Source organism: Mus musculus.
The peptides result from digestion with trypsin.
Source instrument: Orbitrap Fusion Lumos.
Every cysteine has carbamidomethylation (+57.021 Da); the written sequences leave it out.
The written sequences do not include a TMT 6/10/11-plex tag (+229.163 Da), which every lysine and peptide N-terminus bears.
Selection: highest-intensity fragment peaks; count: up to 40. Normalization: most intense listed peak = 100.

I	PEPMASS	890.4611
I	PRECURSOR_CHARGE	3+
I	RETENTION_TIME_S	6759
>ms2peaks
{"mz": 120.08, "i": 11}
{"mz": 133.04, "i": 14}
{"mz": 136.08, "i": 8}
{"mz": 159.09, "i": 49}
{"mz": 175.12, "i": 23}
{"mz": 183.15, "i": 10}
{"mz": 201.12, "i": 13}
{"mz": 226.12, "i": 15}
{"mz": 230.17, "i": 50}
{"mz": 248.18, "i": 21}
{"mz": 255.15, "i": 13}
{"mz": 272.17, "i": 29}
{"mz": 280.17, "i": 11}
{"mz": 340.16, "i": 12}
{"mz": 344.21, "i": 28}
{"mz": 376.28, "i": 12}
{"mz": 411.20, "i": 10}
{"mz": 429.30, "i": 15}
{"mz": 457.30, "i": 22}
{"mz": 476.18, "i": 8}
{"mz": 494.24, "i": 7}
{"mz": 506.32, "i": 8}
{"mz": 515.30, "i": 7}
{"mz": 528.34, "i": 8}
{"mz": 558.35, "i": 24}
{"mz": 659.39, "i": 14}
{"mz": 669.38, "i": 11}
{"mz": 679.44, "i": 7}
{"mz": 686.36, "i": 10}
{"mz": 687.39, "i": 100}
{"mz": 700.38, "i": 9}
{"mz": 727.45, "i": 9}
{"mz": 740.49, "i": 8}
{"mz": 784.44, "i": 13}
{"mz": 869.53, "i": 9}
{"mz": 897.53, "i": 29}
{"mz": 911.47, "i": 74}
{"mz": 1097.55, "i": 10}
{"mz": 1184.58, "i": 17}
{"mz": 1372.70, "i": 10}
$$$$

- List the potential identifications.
  NITEPLCSLDISWPQNATQPR
Est. probability: 99%
Other contenders: n/a

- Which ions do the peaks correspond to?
  - C(cam) immonium, 133.04
- W immonium, 159.09
- y1, 175.12
- internal-SL, 201.12
- internal-PQ, 226.12
- whole tag, 230.17
- y2-NH3, 255.15
- y2, 272.17
- internal-PQN, 340.16
- b1, 344.21
- internal-PQNA, 411.20
- a2, 429.30
- b2, 457.30
- internal-CSLD, 476.18
- b3, 558.35
- a4, 659.39
- b4-H2O, 669.38
- y6, 686.36
- b4, 687.39
- b5, 784.44
- a6, 869.53
- b6, 897.53
- y8, 911.47
- y9, 1097.55
- y10, 1184.58
- b10, 1372.70

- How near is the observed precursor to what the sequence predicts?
  Expected m/z 890.4567; deviation +5.0 ppm.

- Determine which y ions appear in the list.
  y1, y2, y6, y8, y9 and y10.